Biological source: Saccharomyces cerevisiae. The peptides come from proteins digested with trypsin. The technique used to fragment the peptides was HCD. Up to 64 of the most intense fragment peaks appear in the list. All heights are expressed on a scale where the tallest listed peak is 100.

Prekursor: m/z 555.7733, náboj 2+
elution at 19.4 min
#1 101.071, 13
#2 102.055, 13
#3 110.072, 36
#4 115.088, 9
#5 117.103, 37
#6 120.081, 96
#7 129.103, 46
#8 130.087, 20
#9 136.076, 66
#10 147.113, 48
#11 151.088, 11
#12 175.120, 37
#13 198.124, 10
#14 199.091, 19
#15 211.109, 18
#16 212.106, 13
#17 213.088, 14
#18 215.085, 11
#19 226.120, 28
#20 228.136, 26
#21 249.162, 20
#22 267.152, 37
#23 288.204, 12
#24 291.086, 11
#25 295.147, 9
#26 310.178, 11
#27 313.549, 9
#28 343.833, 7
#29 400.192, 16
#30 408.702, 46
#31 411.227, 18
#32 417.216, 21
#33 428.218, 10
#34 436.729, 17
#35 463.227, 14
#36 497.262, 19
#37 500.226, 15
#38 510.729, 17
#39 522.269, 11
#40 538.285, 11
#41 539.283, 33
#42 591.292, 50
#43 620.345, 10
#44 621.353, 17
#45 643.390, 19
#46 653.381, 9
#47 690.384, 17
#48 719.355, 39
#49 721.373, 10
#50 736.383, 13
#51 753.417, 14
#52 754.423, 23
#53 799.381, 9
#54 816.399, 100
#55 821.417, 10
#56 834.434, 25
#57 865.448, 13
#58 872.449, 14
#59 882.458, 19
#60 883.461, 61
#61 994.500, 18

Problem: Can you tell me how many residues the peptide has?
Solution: Length: 9 residues.

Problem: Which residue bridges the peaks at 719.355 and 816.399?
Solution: The residue mass of proline (P) is 97.053, which matches the gap of 97.044.

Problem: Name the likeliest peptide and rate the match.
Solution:
#1 FFPQQSNSR 0.99

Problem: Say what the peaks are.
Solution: 101.071 imm Q, 120.081 imm F, 175.120 y1, 267.152 a2, 295.147 b2, 400.192 y7-17(2+), 408.702 y7(2+), 463.227 y4, 591.292 y5, 719.355 y6, 799.381 y7-17, 816.399 y7

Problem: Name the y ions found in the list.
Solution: y1, y4, y5, y6 and y7.

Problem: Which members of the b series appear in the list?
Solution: b2.

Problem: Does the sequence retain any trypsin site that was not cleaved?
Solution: Zero missed sites.